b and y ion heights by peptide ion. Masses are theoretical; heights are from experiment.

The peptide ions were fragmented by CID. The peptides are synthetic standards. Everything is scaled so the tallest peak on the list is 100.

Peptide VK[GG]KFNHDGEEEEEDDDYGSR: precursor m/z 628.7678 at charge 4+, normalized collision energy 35
241.622: 4 <y4++>
262.151: 4 <y2>
299.135: 1 <y5++>
319.172: 43 <y3>
356.648: 2 <y6++>
414.162: 7 <y7++>
470.309: 2 <b3>
476.557: 10 <b11+++>
478.683: 7 <y8++>
482.236: 32 <y4>
492.257: 1 <b7++>
519.571: 47 <b12+++>
543.205: 4 <y9++>
562.585: 100 <b13+++>
585.289: 3 <b9++>
597.263: 22 <y5>
600.927: 87 <b14+++>
639.270: 21 <b15+++>
649.810: 10 <b10++>
672.247: 16 <y11++>
677.612: 91 <b16+++>
712.290: 19 <y6>
714.331: 31 <b11++>
731.966: 88 <b17+++>
750.973: 13 <b18+++>
778.852: 26 <b12++>
779.984: 25 <b19+++>
827.317: 23 <y7>
843.374: 30 <b13++>
900.887: 10 <b14++>
956.359: 6 <y8>
958.401: 6 <b15++>
1015.914: 8 <b16++>

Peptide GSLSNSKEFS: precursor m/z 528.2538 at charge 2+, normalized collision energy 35
253.118: 14 <y2>
258.145: 4 <b3>
299.148: 2 <y5++>
345.177: 11 <b4>
382.161: 4 <y3>
399.685: 2 <y7++>
402.198: 5 <b8++>
456.227: 23 <y8++>
459.220: 7 <b5>
475.733: 100 <b9++>
499.743: 10 <y9++>
510.256: 55 <y4>
546.252: 4 <b6>
597.288: 23 <y5>
674.347: 14 <b7>
711.331: 25 <y6>
798.363: 43 <y7>
803.389: 43 <b8>
911.447: 5 <y8>
950.458: 42 <b9>

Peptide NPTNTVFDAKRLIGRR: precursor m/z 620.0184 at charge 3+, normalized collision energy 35
194.624: 6 <y3++>
212.103: 6 <b2>
251.166: 6 <y4++>
313.151: 4 <b3>
385.759: 2 <y6++>
388.242: 4 <y3>
427.194: 2 <b4>
449.806: 2 <y7++>
485.325: 29 <y8++>
501.326: 2 <y4>
528.241: 6 <b5>
544.772: 2 <b10++>
614.410: 27 <y5>
665.907: 24 <y11++>
716.431: 39 <y12++>
735.907: 4 <b13++>
764.418: 29 <b14++>
773.452: 100 <y13++>
774.378: 12 <b7>
823.976: 57 <y14++>
842.468: 33 <b15++>
872.502: 8 <y15++>
889.405: 4 <b8>

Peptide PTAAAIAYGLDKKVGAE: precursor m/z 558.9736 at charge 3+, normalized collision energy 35
199.108: 4 <b2>
252.145: 5 <y5++>
270.145: 3 <b3>
316.192: 5 <y6++>
341.182: 3 <b4>
375.187: 3 <y4>
412.219: 4 <b5>
430.248: 3 <y8++>
458.759: 4 <y9++>
503.282: 4 <y5>
525.303: 5 <b6>
540.290: 7 <y10++>
575.809: 8 <y11++>
596.340: 5 <b7>
631.377: 7 <y6>
632.351: 13 <y12++>
650.867: 4 <b13++>
667.869: 17 <y13++>
700.401: 3 <b14++>
703.388: 22 <y14++>
728.912: 1 <b15++>
738.906: 100 <y15++>
746.404: 7 <y7>
764.430: 5 <b16++>
789.430: 91 <y16++>
816.425: 3 <b9>
859.488: 1 <y8>
916.510: 7 <y9>
1044.536: 1 <b11>
1079.573: 4 <y10>
1150.610: 3 <y11>